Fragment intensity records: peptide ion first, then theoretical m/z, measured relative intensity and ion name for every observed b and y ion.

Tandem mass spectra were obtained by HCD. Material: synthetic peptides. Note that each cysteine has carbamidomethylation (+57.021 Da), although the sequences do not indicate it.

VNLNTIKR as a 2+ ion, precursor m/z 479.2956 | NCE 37
175.119:570 = y1
214.119:650 = b2
303.214:130 = y2
316.198:60 = y5++
327.203:30 = b3
372.740:90 = y6++
416.298:140 = y3
429.761:100 = y7++
517.346:400 = y4
631.389:1000 = y5
744.473:810 = y6
858.516:480 = y7

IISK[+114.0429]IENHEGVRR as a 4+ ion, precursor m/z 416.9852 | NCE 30
175.119:70 = y1
227.175:40 = b2
244.159:30 = y4++
308.680:20 = y5++
377.209:60 = y6++
434.231:170 = y7++
445.574:10 = b11+++
451.244:50 = y10+++
480.255:220 = y11+++
487.310:30 = y4
498.752:380 = y8++
517.950:60 = y12+++
525.291:10 = b8++
555.294:1000 = y9++
616.353:10 = y5
667.857:30 = b11++
676.363:140 = y10++
719.879:340 = y11++

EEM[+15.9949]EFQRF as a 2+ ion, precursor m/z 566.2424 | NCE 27
166.086:180 = y1
299.161:10 = y4++
322.187:390 = y2
406.128:400 = b3
450.246:470 = y3
483.703:310 = b7++
535.170:210 = b4
597.314:800 = y4
682.239:60 = b5
726.357:1000 = y5
810.297:30 = b6

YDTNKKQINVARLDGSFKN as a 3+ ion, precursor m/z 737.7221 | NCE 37
133.061:712 = y1
261.156:545 = y2
279.098:1000 = b2
380.145:242 = b3
408.224:45 = y3
494.188:106 = b4
552.278:106 = y5
622.283:61 = b5
716.389:121 = b12++
731.394:76 = y13++
750.378:121 = b6
772.931:61 = b13++
795.442:106 = y14++
830.444:227 = b14++
858.955:91 = b15++
859.489:61 = y15++
878.437:121 = b7
902.471:288 = b16++
967.034:76 = y17++
976.005:136 = b17++
991.521:76 = b8
1007.527:76 = y9
1106.595:45 = y10
1204.632:45 = b10
1220.638:91 = y11
1333.722:76 = y12
1461.781:30 = y13

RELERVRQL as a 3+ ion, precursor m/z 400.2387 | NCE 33
132.102:138 = y1
286.151:224 = b2
336.219:86 = y5++
342.693:207 = b5++
392.227:155 = b6++
399.235:276 = b3
400.741:1000 = y6++
416.262:86 = y3
457.283:103 = y7++
470.278:155 = b7++
515.330:121 = y4
521.804:172 = y8++
528.278:155 = b4
783.447:69 = b6

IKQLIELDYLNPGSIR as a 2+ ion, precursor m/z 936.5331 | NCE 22
529.309:1000 = y5
596.413:500 = b5
643.352:1000 = y6
919.500:500 = y8
1034.526:500 = y9
1276.653:500 = y11

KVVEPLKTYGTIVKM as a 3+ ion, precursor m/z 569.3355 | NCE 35
150.058:412 = y1
228.171:588 = b2
278.153:1000 = y2
327.239:176 = b3
377.222:235 = y3
456.282:353 = b4
591.353:59 = y5
625.862:294 = y11++
648.375:176 = y6
665.392:59 = b12++
666.419:176 = b6
739.918:59 = y13++
794.513:59 = b7
811.438:118 = y7
912.486:118 = y8

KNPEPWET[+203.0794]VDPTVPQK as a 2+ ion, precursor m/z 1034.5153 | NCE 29
243.145:60 = b2
275.171:20 = y2
372.224:1000 = y3
469.241:190 = b4
471.293:20 = y4
669.393:450 = y6
784.420:50 = y7
881.415:40 = b7
913.446:50 = y14++
1399.638:120 = b10
1599.790:90 = y12
1696.807:50 = b13
1825.885:20 = y14

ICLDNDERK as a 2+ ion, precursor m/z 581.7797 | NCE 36
147.113:20 = y1
274.122:540 = b2
303.214:180 = y2
432.257:600 = y3
445.222:40 = y7++
525.238:260 = y8++
547.283:90 = y4
661.326:490 = y5
776.353:740 = y6
889.437:1000 = y7
1049.468:490 = y8

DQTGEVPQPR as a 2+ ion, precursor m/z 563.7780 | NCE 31
175.119:10 = y1
244.093:510 = b2
272.172:140 = y2
345.140:100 = b3
400.230:20 = y3
497.283:1000 = y4
531.205:60 = b5
596.352:380 = y5
630.273:30 = b6
725.394:160 = y6
782.416:650 = y7
883.463:900 = y8

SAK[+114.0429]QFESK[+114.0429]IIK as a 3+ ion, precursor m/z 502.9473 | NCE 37
147.113:730 = y1
159.076:400 = b2
201.111:20 = b3++
260.197:460 = y2
265.140:60 = b4++
373.281:340 = y3
401.214:470 = b3
529.273:140 = b4
615.419:220 = y4
676.341:90 = b5
702.451:1000 = y5
805.384:60 = b6
831.493:380 = y6
978.562:330 = y7
1106.620:110 = y8

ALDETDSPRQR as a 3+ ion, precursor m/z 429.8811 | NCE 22
185.128:90 = b2
300.155:10 = b3
322.185:40 = y5++
430.223:80 = y7++
494.744:100 = y8++
552.257:1000 = y9++
608.799:60 = y10++

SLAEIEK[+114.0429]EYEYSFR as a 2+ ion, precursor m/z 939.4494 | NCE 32
175.119:180 = y1
201.123:540 = b2
272.160:430 = b3
322.187:90 = y2
401.203:610 = b4
409.219:300 = y3
514.287:90 = b5
572.283:370 = y4
618.288:70 = y8++
701.325:350 = y5
739.352:80 = y10++
803.873:60 = y11++
839.391:70 = y12++
864.389:800 = y6
993.431:880 = y7
1235.569:900 = y8
1364.612:1000 = y9
1477.696:410 = y10
1606.738:160 = y11
1677.776:140 = y12

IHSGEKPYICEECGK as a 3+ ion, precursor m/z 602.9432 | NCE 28
147.113:28 = y1
204.134:56 = y2
251.150:662 = b2
338.182:56 = b3
364.165:70 = y3
391.644:14 = y6++
456.732:56 = b8++
493.208:42 = y4
513.274:28 = b9++
524.246:28 = b5
578.244:99 = y9++
622.250:42 = y5
642.292:56 = y10++
652.341:28 = b6
735.324:113 = y12++
778.840:1000 = y13++
782.281:169 = y6
847.369:42 = y14++
895.365:70 = y7
1058.428:28 = y8
1155.481:197 = y9